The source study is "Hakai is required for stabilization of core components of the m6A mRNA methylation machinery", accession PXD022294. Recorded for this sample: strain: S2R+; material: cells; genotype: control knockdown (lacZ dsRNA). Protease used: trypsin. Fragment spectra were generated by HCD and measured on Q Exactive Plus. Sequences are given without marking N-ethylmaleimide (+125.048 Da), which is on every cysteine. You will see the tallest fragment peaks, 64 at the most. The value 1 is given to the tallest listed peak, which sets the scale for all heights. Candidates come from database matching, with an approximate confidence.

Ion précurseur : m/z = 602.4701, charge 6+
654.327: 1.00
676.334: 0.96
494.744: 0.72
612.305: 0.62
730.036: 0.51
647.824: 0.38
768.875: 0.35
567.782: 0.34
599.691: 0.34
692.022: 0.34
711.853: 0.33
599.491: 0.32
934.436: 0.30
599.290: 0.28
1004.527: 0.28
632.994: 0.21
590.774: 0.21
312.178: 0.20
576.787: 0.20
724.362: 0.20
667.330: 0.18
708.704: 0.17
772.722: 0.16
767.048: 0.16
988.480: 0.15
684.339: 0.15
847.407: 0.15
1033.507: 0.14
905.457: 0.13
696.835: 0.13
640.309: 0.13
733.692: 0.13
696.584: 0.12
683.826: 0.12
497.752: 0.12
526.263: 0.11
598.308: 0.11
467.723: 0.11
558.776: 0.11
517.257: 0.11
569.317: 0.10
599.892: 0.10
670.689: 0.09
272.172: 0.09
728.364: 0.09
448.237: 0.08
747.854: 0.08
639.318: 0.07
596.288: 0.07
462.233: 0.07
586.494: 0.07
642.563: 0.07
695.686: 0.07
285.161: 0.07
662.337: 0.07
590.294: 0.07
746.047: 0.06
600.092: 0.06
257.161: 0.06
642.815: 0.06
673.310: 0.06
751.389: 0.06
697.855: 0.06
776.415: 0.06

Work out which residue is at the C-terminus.
Arginine [R].

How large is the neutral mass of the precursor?
By the relation M = (m/z − 1.00728) × 6, M is 3608.777 Da.

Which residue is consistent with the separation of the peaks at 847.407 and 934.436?
The difference is 87.029, which corresponds to serine (S), residue mass 87.032.

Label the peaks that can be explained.
312.178  y_2
569.317  y_4
684.339  y_5
847.407  y_6
934.436  y_7
467.723  y_7^2
1033.507  y_8
517.257  y_8^2
590.774  y_9^2
640.309  y_10^2
683.826  y_11^2
747.854  y_13^2
654.327  y_18^3
692.022  y_19^3
730.036  y_20^3
772.722  y_22^3
673.310  b_8
462.233  b_10^2
497.752  b_11^2
526.263  b_12^2
576.787  b_13^2
612.305  b_14^2
647.824  b_15^2
676.334  b_16^2
711.853  b_17^2
768.875  b_18^2
558.776  y_9-CH4SO^2
905.457  b_10-H2O
567.782  b_13-H2O^2
667.330  b_16-H2O^2

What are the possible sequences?
GAGVGGHHHLAGTAAGANIGRPGVGASVM[Oxidation]VSYDKEHR (confident, 99%)

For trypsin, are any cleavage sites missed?
Yes; the enzyme missed 1, after K34.

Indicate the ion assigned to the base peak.
The peak at m/z 654.327 comes from y_18^3, that is, the last 18 residues (GRPGVGASVMVSYDKEHR), charge 3+.

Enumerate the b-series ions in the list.
b8, b10, b11, b12, b13, b14, b15, b16, b17 and b18.

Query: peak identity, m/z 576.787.
m/z 576.787 represents b_13^2, namely the first 13 residues (GAGVGGHHHLAGT), charge 2+.